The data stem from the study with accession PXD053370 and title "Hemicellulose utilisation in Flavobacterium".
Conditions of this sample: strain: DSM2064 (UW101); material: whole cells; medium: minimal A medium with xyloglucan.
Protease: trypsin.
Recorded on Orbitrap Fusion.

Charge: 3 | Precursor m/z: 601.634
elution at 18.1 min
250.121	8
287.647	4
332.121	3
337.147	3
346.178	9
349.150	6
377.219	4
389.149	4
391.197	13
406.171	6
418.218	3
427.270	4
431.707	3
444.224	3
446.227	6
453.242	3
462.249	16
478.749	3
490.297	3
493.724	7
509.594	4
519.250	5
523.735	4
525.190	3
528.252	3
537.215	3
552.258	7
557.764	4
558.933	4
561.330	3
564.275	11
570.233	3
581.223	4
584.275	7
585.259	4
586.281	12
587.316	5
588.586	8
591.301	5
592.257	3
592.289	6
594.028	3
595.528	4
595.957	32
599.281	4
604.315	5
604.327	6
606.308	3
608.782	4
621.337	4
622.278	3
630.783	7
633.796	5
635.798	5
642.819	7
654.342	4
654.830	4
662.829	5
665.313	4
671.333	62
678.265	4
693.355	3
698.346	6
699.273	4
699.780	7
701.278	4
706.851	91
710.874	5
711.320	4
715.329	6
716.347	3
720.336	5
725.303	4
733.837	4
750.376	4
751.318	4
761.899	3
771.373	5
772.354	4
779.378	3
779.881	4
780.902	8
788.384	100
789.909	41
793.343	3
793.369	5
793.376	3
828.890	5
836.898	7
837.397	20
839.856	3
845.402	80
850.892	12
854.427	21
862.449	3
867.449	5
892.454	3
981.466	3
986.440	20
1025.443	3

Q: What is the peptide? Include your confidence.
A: INYAGLGKHEEETVDK, very strong, 99%

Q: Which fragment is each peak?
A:
mz,ion
349.150,internal-NYA
391.197,b3
406.171,internal-NYAG
444.224,b4-H2O
462.249,y4
493.724,y8++
519.250,b5
525.190,internal-HEEE
557.764,y9++
586.281,y10++
591.301,y5
595.957,precursor-NH3+++
642.819,y11++
662.829,y12-NH3++
671.333,b12++
698.346,y13-NH3++
706.851,y13++
720.336,y6
771.373,b14++
779.378,y14-H2O++
779.881,y14-NH3++
788.384,y14++
828.890,b15++
836.898,y15-NH3++
845.402,y15++
986.440,y8

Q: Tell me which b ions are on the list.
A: b3, b5, b12, b14 and b15.